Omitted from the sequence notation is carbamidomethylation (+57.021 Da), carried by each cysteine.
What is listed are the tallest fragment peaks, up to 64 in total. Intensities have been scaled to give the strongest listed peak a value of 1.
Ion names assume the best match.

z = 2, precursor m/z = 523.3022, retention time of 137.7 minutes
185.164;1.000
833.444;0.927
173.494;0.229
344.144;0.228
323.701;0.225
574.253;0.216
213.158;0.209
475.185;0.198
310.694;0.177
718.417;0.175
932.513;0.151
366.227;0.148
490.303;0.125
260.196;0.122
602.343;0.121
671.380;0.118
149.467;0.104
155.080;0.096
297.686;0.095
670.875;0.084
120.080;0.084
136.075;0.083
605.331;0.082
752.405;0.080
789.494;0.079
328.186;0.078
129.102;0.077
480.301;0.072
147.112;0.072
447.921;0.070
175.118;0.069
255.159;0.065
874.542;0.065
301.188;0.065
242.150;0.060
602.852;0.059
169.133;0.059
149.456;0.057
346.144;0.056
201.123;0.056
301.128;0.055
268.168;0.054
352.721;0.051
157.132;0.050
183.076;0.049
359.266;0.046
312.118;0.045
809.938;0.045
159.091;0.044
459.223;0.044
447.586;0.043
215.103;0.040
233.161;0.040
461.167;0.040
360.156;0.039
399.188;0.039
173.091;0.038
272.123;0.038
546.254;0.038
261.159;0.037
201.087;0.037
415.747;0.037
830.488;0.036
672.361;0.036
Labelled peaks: y(1) at 147.112, y(2) at 260.196, y(3) at 359.266, y(4) at 490.303, y(5) at 605.331, y(6) at 718.417, y(7) at 833.444, y(8) at 932.513, b(2) at 213.158, b(3) at 328.186, y(1)-H2O at 129.102, a(2) at 185.164, int VD at 215.103, int DLD at 344.144, int DMV at 346.144, int LDM at 360.156, int LDMV at 459.223, int DLDM at 475.185
Putative peptide: LVDLDMVLK
Reliability: 0.99
Modifications: none; Share of listed intensity explained: 51%; Bonds covered: 8 of 8; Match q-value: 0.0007; Species: Mus musculus; Order taken from the database: none

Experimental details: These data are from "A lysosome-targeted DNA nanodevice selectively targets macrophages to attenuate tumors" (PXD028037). Sample: Mus musculus. The study asks why tumor-associated macrophages cross-present antigens poorly, linking this to hyperactive lysosomal cysteine protease activity, and tests a lysosome-targeted DNA nanodevice (E64-DNA) that inhibits these proteases in mouse tumor models. Proteomics compared whole-cell lysates of M1 and M2 bone marrow-derived macrophages and sorted M1-like and M2-like tumor-associated macrophages. The digestion used trypsin. Run on Orbitrap Fusion Lumos, fragmented with HCD.